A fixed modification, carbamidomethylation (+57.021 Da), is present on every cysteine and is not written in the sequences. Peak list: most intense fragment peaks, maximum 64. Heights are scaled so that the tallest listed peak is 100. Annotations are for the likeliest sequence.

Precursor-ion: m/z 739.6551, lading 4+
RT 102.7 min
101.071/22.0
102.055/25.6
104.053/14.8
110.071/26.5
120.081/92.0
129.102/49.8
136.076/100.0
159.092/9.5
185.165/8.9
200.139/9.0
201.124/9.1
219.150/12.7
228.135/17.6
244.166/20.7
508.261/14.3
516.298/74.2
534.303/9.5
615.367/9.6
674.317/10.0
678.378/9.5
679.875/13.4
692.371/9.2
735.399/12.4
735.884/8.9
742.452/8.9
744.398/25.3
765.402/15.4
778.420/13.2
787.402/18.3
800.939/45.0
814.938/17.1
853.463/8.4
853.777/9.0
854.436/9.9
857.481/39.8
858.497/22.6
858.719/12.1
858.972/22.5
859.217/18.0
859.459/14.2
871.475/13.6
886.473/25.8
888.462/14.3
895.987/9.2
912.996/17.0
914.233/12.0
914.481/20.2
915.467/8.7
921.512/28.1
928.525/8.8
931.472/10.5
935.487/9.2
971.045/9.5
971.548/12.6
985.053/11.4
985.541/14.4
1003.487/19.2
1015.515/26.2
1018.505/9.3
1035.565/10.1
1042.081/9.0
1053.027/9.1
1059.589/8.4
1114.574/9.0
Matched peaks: 244.166 y2 | 742.452 y7 | 679.875 y12++ | 744.398 y13++ | 800.939 y14++ | 857.481 y15++ | 921.512 y16++ | 971.045 y17++ | 1035.565 y18++ | 674.317 b6 | 787.402 b7 | 886.473 b8 | 1015.515 b9 | 508.261 b9++ | 1114.574 b10 | 129.102 y1-H2O | 735.884 y13-NH3++ | 912.996 y16-NH3++ | 735.399 parent-NH3++++ | 200.139 int KA | 201.124 int LS | 228.135 int VQ | 101.071 immonium Q | 102.055 immonium E | 104.053 immonium M | 110.071 immonium H | 136.076 immonium Y | 971.548 y17++ iso1
Likeliest peptide: MDDKALLVEVQLLESKTYHALSNLPK (confidence 90%)
Mods: none | Formula: C132H219N33O41S | Precursor mass error: +4.3 ppm | Bonds covered: 11 of 25 | From protein: 26S proteasome non-ATPase regulatory subunit 11 (PSMD11, O00231) | Location: 160-185 | Protein's organism: Homo sapiens | Measured neutral mass: 2954.591 Da

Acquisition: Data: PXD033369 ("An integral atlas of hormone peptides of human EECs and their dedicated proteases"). Material from Homo sapiens was analysed. Lysates: urea lysis, methanol/chloroform peptide extraction; supernatants acidified. Reduction/alkylation, Oasis HLB SPE. Nano-LC C18 (Poroshell 50 cm), 95 min gradient, Orbitrap Exploris 480 DDA, stepped HCD. Proteolysis was carried out with trypsin. Acquisition instrument: Orbitrap Exploris 480.